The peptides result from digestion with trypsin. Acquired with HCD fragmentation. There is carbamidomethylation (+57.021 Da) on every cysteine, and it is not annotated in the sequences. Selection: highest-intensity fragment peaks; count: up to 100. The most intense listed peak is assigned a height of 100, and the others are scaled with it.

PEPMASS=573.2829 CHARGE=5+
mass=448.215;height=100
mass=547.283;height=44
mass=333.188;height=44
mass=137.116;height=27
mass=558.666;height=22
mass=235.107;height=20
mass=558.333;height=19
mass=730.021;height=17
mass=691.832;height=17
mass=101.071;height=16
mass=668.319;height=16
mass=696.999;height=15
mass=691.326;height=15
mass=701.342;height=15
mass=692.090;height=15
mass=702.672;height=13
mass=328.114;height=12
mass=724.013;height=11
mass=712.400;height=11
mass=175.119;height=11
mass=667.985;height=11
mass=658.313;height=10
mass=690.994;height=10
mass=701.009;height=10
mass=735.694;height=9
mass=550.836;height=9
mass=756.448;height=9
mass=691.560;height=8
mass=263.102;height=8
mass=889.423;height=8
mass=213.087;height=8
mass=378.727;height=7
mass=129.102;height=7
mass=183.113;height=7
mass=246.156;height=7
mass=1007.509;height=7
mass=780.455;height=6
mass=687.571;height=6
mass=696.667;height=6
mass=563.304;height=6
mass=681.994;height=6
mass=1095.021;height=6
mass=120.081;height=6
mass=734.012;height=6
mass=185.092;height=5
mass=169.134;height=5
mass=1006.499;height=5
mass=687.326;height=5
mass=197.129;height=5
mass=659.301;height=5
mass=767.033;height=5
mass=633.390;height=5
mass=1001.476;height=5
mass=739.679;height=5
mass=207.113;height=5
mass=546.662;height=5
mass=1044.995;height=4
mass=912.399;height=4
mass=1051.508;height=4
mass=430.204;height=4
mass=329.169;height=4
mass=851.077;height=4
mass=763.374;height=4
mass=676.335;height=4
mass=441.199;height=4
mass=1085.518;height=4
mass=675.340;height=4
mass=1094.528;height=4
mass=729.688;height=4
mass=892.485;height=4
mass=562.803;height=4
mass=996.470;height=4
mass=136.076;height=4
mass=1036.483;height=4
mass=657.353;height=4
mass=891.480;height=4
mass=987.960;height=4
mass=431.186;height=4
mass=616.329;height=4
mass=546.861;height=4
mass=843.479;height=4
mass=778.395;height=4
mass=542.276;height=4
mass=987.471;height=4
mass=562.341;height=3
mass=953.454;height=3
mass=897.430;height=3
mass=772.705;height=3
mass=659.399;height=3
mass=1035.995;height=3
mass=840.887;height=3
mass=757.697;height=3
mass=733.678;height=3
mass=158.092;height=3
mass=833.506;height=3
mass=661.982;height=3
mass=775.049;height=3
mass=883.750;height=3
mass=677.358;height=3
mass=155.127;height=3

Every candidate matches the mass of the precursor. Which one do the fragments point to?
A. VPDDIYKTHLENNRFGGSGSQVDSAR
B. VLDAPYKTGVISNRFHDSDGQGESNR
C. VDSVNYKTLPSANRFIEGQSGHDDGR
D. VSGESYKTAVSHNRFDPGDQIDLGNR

Answer: A (VPDDIYKTHLENNRFGGSGSQVDSAR).

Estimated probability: 99%
Ion assignments: 448.215 -> y4, 547.283 -> y5, 333.188 -> y3, 730.021 -> b20+++, 101.071 -> imm. Q, 701.342 -> b19+++ 13C, 328.114 -> int(PDD), 175.119 -> y1, 658.313 -> y6-NH3, 701.009 -> b19+++, 889.423 -> y24+++, 246.156 -> y2, 1095.021 -> b20++ 13C, 120.081 -> imm. F, 169.134 -> a2, 197.129 -> b2, 430.204 -> y4-H2O, 329.169 -> y6-H2O++, 851.077 -> y23+++, 441.199 -> int(PDDI), 1085.518 -> b20-H2O++, 675.340 -> y6, 1094.528 -> b20++, 136.076 -> imm. Y, 431.186 -> y4-NH3, 897.430 -> y17++, 772.705 -> b21+++, 840.887 -> y16++, 158.092 -> y1-NH3, 775.049 -> y21+++